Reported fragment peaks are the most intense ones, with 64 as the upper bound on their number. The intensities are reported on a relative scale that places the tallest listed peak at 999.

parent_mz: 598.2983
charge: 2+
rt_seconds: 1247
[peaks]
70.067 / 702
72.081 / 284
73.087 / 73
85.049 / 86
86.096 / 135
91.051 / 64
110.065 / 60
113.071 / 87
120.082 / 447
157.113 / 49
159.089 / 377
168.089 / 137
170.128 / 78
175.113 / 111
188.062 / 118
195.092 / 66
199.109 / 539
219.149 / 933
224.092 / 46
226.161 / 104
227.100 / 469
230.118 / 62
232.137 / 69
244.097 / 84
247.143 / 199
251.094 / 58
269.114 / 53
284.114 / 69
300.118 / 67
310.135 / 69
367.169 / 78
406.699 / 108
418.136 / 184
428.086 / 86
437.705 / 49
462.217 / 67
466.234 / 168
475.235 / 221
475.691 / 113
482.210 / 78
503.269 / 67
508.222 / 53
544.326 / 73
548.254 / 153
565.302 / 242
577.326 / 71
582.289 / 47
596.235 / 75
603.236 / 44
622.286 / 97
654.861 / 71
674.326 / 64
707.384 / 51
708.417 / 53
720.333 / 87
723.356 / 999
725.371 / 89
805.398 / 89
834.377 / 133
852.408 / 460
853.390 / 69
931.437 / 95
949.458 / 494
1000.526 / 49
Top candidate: VFPEGTFWGR (confidence 99%)
Mods: none; Error: -0.1 ppm; Intensity explained: 67%; Species: Apis mellifera; Specificity: one end was not made by the enzyme
Explained peaks: P immonium = 70.067 | V immonium = 72.081 | F immonium = 120.082 | W immonium = 159.089 | y1 = 175.113 | int PE-CO = 199.109 | a2 = 219.149 | int PE = 227.100 | y2 = 232.137 | b2 = 247.143 | y8-H2O^2+ = 466.234 | y8^2+ = 475.235 | y4-NH3 = 548.254 | y4 = 565.302 | y6 = 723.356 | y7-H2O = 834.377 | y7 = 852.408 | y8-H2O = 931.437 | y8 = 949.458

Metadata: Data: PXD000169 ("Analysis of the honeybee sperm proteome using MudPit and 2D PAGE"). The sample was taken from Apis mellifera. Recorded for this sample: material: sperm; time: adult male, 2-3 weeks after emergence; method: MudPIT, strong cation exchange then C18, Agilent QTOF. For digestion, trypsin was used.